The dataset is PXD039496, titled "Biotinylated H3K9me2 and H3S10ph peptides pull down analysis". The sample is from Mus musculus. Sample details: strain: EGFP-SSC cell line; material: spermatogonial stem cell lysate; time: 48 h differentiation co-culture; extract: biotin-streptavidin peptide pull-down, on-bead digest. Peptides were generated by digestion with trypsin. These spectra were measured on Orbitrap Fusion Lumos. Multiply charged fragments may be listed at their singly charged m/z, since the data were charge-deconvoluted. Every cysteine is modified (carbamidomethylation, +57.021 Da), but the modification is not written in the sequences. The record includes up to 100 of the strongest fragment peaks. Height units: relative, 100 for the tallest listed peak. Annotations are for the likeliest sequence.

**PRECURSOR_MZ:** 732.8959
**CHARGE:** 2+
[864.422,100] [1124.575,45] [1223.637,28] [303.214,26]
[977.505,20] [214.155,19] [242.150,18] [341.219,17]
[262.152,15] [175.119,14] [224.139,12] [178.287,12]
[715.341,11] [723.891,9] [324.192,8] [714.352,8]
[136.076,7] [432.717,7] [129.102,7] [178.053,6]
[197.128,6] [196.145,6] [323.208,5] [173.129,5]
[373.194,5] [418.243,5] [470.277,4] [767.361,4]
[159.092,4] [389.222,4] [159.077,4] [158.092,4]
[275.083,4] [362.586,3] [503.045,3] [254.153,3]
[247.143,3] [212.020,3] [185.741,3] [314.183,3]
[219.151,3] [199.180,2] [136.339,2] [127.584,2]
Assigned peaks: {"y1 +R": 175.119, "y2 +K": 303.214, "y3 +D": 418.243, "y6 +YAD": 767.361, "y7 +P": 864.422, "y7++": 432.717, "y8 +L": 977.505, "y9 +F": 1124.575, "y10 +V": 1223.637, "b2 +QL": 242.150, "b3 +V": 341.219, "y1-NH3": 158.092, "b2-H2O": 224.139, "b3-H2O": 323.208, "b3-NH3": 324.192, "b4-H2O": 470.277, "a2": 214.155, "parent-H2O++": 723.891, "int. VF-CO": 219.151, "int. VF": 247.143, "immonium Y": 136.076}
Candidate: QLVFLPYADDKR
Estimated confidence: firm
Elemental formula: C68H105N17O19
Precursor error: -0.0 ppm
From protein: X-ray repair cross-complementing protein 6 (Xrcc6, P23475)
Neutral mass: 1463.777 Da
Peptide ends: one end was not made by the enzyme